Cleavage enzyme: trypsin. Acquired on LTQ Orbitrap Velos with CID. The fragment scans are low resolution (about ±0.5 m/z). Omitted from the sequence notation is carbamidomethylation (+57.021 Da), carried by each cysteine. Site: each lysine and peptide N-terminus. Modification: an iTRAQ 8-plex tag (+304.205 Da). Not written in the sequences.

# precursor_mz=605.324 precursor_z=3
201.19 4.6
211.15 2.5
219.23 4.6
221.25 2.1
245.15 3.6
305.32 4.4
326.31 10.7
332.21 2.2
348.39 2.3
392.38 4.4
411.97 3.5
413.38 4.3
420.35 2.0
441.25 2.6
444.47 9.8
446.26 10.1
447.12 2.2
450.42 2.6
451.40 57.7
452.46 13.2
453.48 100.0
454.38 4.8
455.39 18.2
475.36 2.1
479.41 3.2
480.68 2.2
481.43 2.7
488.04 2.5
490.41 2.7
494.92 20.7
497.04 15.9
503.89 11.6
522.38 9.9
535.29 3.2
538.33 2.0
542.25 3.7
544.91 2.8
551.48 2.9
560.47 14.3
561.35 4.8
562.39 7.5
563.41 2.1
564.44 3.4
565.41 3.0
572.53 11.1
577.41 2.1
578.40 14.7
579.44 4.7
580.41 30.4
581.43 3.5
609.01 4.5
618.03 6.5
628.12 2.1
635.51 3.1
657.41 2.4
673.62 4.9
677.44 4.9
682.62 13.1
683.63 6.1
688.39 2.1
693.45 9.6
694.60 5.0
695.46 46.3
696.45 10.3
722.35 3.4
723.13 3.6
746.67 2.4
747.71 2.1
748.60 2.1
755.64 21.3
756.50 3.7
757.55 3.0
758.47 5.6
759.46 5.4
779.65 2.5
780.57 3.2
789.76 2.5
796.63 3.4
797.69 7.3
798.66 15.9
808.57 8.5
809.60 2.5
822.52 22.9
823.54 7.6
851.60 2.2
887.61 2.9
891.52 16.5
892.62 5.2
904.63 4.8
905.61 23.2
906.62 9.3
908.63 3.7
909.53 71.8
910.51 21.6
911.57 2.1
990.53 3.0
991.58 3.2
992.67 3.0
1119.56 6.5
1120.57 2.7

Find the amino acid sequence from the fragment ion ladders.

For the precursor at m/z 605.324 in charge state 3+, the neutral mass is 1812.950 Da.

y series, read from the C-terminus, starting from water plus a proton (19.018):
y1 451.40: +432.38 = K(+304.21)
y2 580.41: +129.01 = E
y3 695.46: +115.05 = D
y4 808.57: +113.11 = L/I
y5 905.61: +97.04 = P
From the final y ion to the whole peptide (MH+): 908.35 = a stretch that the mass alone does not identify

The b series goes from the N-terminus, and its starting value is a proton (1.007):
b1 392.38: +391.37 = S with the terminal +304.21
b2 479.41: +87.03 = S
b3 578.40: +98.99 = V
b4 693.45: +115.05 = D
b5 822.52: +129.07 = E
b6 909.53: +87.01 = S
b8 1119.56: +210.03 = a gap that may be L/I + P (this step gives no order)
Gap from the last b ion to MH+ - H2O: 676.39 = a stretch that the mass alone does not identify

The peptide in the match is SSVDESPLDEK, at 1812.957 Da by calculation. Telling L from I takes more than these masses.

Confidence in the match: very strong
Ion assignments:
392.38,b1
444.47,y5-H2O^2+
446.26,b6-H2O^2+
451.40,y1
452.46,y1 13C
453.48,y5^2+
455.39,b6^2+
479.41,b2
494.92,b7-H2O^2+
497.04,y6^2+
503.89,b7^2+
560.47,b8^2+ or b3-H2O
562.39,y2-H2O
578.40,b3
579.44,b3 13C
580.41,y2
581.43,y2 13C
677.44,y3-H2O
682.62,b10^2+
693.45,b4
694.60,b4 13C
695.46,y3
696.45,y3 13C
808.57,y4
809.60,y4 13C
822.52,b5
823.54,b5 13C
891.52,b6-H2O
892.62,b6-H2O 13C
905.61,y5
906.62,y5 13C
909.53,b6
910.51,b6 13C
1119.56,b8
1120.57,b8 13C